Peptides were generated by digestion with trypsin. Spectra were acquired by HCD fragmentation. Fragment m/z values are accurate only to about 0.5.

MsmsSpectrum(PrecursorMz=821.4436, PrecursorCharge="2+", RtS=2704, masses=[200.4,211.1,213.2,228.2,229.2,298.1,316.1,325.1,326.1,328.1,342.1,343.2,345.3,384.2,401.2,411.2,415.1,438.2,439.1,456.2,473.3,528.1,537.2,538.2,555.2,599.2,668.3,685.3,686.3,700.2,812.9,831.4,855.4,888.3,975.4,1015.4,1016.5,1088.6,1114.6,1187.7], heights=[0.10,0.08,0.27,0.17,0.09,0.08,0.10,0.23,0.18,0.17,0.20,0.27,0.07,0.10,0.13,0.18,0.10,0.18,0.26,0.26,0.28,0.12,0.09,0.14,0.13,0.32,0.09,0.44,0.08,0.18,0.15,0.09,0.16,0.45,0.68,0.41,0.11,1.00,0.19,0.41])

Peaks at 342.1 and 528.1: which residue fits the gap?
Between the peaks lies a gap of 186.0, matching tryptophan (W), for which the residue mass is 186.1.

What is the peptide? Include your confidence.
LVEWVC[Carbamidomethyl]GIPDGLRK 0.99

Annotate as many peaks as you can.
y4 473.3; y6 +PD 685.3; y8 +GI 855.4; y9 +C[Carbamidomethyl] 1015.4; y10 +V 1114.6; b2 +LV 213.2; b3 +E 342.1; b4 +W 528.1; y4-NH3 456.2; y6-NH3 668.3; b3-NH3 325.1; y6+i 686.3; y9+i 1016.5

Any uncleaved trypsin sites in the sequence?
1 found, after R13.

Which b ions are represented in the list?
b2, b3 and b4.